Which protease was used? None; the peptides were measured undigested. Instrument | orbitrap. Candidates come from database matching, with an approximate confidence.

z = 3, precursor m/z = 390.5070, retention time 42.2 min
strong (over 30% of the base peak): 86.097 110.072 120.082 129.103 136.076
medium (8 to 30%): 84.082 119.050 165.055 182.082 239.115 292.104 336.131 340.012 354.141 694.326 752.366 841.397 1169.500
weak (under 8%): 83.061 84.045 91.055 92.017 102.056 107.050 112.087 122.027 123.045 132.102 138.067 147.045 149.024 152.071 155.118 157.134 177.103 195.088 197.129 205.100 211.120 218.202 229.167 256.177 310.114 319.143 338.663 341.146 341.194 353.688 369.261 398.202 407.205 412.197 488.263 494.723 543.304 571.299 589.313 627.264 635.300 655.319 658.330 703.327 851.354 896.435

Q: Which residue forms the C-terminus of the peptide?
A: That is tyrosine (Y).

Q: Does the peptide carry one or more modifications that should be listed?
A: The answer is yes: oxidation on M8.

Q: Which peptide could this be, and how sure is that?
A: HTDPSRFM(ox)Y (99%)

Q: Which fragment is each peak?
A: imm. H at 110.072, imm. R-NH3 at 112.087, imm. F at 120.082, imm. Y at 136.076, y1 at 182.082, a2 at 211.120, b2 at 239.115, b3-H2O at 336.131, b6-H2O^2 at 338.663, PSR internal at 341.194, b3 at 354.141, b7-H2O^2 at 412.197, PSRF internal at 488.263, b8^2 at 494.723, PSRFM(ox) internal at 635.300, y5-CH4SO at 655.319, b6 at 694.326, b7 at 841.397, parent at 1169.500